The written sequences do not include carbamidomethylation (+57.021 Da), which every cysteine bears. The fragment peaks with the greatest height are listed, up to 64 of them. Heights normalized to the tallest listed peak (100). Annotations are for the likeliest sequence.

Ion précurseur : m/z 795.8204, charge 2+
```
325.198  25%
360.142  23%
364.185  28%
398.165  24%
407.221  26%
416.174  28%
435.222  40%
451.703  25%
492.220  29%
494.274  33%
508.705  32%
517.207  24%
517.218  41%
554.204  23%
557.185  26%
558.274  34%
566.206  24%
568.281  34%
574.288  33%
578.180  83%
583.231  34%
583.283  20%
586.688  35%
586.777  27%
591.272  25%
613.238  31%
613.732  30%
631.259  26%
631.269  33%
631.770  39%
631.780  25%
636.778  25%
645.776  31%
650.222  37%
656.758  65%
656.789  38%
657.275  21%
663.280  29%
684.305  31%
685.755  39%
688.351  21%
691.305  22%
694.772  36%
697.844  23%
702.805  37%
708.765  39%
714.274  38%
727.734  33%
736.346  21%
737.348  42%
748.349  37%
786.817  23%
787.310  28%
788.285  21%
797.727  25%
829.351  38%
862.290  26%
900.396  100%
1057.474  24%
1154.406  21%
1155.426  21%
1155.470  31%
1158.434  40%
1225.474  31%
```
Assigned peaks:
| m/z | ion |
|---|---|
| 656.76 | y10 2+ |
| 1158.43 | y9-NH3 |
| 829.35 | b7 |
| 568.28 | b5-H2O |
| 416.17 | b3 |
| 787.31 | p-NH3 2+ |
| 398.17 | b3-H2O |
| 786.82 | p-H2O 2+ |
Hits:
1. MFHGIQDY(+79.97)EENK, probability 90%
Mods: phosphorylation on Y8
Calculated mass: 1589.6222 Da
Error: +2.6 ppm
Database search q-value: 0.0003
Protein match: Phytanoyl-CoA dioxygenase, peroxisomal (PHYH, O14832)
Neutral mass: 1589.626 Da

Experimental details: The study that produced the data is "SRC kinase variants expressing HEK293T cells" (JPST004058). Source organism: Homo sapiens. Recorded for this sample: strain: HEK293T; material: cell lysate; extract: TiO2 phosphopeptide enrichment. The protein sample was treated with trypsin for digestion.